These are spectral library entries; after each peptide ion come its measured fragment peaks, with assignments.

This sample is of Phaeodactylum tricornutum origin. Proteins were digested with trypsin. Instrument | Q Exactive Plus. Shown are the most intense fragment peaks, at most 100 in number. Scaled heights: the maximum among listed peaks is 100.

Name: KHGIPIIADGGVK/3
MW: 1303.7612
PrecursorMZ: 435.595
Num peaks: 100
91.054 5
98.097 5
98.984 25
101.071 28
102.055 20
107.049 6
110.071 54 imm. H
112.087 8
113.071 5
114.102 5
115.087 34
116.070 5
119.049 6
120.081 46
127.086 5
128.107 5
129.066 8
129.102 100 y1-H2O
130.065 10
130.086 34 y1-NH3
136.075 76
141.065 6
141.102 9
143.118 35
147.112 50 y1
155.081 9
155.117 5
157.133 9
158.092 9
159.076 9
159.091 13
167.093 9
169.097 8
169.133 5
171.112 7
173.128 54
175.119 40
181.060 4
181.096 6
181.132 5
183.112 7
183.149 14
185.091 7
185.128 5
185.164 6
186.123 7
187.107 7
187.143 10
193.096 5
195.073 10
197.127 7
200.139 5
201.123 14
204.133 9
210.621 15
210.950 8
211.143 6
213.085 9
215.138 5
223.106 5
226.117 13
230.076 5 internal-DGG
235.620 7
240.132 5
246.180 8 y2
250.117 7
253.165 15
266.159 7 b2
267.163 16 b5++
272.171 4
278.113 5
288.202 8
301.149 4
303.204 4 y3
308.170 9 internal-HGI
309.707 6
329.189 5
333.191 5
360.223 23 y4
373.181 4
391.243 5
399.738 9
400.184 5
406.171 8
420.234 5
428.699 9
448.232 6
461.246 5
470.232 14
472.215 8
475.251 13 y5
504.326 13
533.316 6 b5
546.287 32 y6
618.404 7 a6
646.398 7 b6
658.276 5
659.371 25 y7
673.345 18
675.235 4
Reliability: 0.98